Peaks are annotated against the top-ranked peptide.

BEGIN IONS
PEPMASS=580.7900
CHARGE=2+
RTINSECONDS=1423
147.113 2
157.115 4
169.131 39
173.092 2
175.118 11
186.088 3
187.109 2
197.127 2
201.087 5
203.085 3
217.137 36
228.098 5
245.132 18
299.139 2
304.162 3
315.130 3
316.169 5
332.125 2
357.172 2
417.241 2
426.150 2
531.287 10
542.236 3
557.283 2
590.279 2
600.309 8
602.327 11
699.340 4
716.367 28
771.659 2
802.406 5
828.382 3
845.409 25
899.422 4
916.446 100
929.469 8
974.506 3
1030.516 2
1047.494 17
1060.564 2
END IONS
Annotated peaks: 173.092: int(AE-CO), 175.118: y1, 186.088: int(NA), 201.087: int(AE), 203.085: int(MA), 217.137: a2, 245.132: b2, 304.162: y2, 315.130: int(AEN), 316.169: b3, 332.125: int(MAE), 417.241: y3, 531.287: y4, 542.236: b5-NH3, 602.327: y5, 699.340: y6-NH3, 716.367: y6, 828.382: y7-NH3, 845.409: y7, 899.422: y8-NH3, 916.446: y8, 1047.494: y9
Peptide matches:
1. LMAENANLER (confidence 99%)
Modified residues: none | Matched intensity: 76% | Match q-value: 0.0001 | Residues whose order the peaks leave open: none

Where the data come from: The sample was prepared from Arabidopsis thaliana. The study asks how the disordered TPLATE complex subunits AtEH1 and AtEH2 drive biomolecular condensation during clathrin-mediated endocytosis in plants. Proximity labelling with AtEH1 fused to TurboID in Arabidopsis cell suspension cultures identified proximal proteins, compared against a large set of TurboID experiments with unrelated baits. PSB-D Arabidopsis cell suspension cultures expressing AtEH1-linker-TurboID; biotinylated proteins streptavidin-enriched and digested; LC-MS/MS on Q Exactive; Mascot search; enrichment scored against unrelated-bait TurboID datasets. Experimental condition: strain: PSB-D; material: cell suspension culture. Peptides were produced with trypsin as the protease. The instrument used was Q Exactive.